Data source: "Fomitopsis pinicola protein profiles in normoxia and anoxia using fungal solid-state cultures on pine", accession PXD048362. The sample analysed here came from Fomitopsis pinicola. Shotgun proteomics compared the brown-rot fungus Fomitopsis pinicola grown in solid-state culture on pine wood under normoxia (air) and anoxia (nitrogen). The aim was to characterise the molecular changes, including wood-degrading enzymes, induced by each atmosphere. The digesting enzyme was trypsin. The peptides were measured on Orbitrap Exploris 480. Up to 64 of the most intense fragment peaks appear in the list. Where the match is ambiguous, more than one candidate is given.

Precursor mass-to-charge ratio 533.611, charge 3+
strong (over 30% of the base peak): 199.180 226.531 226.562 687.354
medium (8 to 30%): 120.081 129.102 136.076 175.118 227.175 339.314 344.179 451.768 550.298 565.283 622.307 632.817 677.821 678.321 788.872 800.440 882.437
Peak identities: 120.08 is Imm-F, 175.12 is y1, 199.18 is a2, 227.18 is b2, 344.18 is y5^2+, 550.30 is y4, 565.28 is y9^2+, 622.31 is y10^2+, 677.82 is y11-H2O^2+, 678.32 is y11-NH3^2+, 687.35 is y5, 800.44 is y6
Proposed peptides:
1) LIENDDVLHEVFR - almost certain
Modifications: none
Elemental formula: C71H111N19O23
Calculated monoisotopic mass: 1597.8100 Da
Bond coverage: 7 of 12
Protein match: F-box domain-containing protein (FOMPIDRAFT_87923, S8EEQ6)
Location: 5-17
Residues whose order the peaks leave open: D5-V7, E10-F12